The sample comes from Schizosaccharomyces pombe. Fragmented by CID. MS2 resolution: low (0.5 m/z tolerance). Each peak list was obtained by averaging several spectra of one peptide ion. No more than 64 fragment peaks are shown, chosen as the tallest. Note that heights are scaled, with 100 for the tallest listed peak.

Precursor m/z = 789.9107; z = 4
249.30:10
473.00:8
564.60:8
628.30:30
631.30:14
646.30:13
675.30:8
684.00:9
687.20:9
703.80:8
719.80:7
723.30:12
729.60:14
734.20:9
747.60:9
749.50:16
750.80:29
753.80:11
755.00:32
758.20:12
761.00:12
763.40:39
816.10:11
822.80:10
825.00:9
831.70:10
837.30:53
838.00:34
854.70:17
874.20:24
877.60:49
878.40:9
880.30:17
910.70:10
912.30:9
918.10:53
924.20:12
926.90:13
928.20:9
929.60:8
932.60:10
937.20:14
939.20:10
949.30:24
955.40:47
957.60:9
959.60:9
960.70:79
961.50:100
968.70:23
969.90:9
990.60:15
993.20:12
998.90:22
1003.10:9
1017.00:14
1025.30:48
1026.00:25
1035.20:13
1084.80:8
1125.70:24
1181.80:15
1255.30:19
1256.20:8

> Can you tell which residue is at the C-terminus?
The residue is lysine (K).

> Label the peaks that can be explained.
a2 = 249.30 | b5-17 = 631.30 | y18(3+) = 646.30 | y6 = 675.30 | y19(3+) = 684.00 | b19(3+) = 723.30 | y14(2+) = 729.60 | b20(3+) = 761.00 | y23(3+) = 837.30 | y16(2+) = 854.70 | y8 = 877.60 | y8 13C = 878.40 | y25(3+) = 918.10 | b26(3+) = 961.50 | y18(2+) = 968.70 | y9 = 990.60 | y19(2+) = 1025.30 | y22(2+) = 1181.80 | y23(2+) = 1255.30

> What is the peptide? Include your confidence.
YLENQFLSLIDLHLSDAGHITTVNSVEK (99%)

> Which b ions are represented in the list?
b19, b20 and b26.

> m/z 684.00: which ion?
m/z 684.00 is y19(3+): the last 19 residues (IDLHLSDAGHITTVNSVEK), charge 3+.

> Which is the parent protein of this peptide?
Nucleoporin npp106 (npp106, O14310), residues 337 to 364.